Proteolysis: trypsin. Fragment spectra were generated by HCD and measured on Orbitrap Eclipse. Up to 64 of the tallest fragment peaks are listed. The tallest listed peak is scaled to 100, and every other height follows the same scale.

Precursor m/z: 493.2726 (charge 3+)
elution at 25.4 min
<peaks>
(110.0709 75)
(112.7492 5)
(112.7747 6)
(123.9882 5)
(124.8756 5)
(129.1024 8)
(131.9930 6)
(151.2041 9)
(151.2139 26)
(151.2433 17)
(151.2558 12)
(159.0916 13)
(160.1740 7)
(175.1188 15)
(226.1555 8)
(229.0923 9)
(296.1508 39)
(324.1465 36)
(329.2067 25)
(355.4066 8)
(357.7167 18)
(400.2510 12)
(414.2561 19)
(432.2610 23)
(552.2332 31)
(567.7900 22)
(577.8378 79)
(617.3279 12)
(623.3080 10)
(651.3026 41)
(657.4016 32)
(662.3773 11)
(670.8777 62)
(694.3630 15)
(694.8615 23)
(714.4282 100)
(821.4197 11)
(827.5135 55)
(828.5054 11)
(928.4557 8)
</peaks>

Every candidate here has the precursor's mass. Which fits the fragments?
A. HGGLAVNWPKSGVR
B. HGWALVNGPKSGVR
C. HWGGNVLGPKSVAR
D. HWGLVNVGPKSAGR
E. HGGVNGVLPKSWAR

C; HWGGNVLGPKSVAR.

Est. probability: 0.99
Labelled peaks: y(7) = 714.4282 | y(12)^2 = 577.8378 | Imm-H = 110.0709 | y(13)^2 = 670.8777 | y(8) = 827.5135 | b(6) = 651.3026 | a(2) = 296.1508 | b(2) = 324.1465 | y(6) = 657.4016 | b(5) = 552.2332 | y(6)^2 = 329.2067 | y(4) = 432.2610 | y(8)^2 = 414.2561 | y(7)^2 = 357.7167 | y(1) = 175.1188 | Imm-W = 159.0916 | a(6) = 623.3080 | internal-GGN = 229.0923 | internal-PK = 226.1555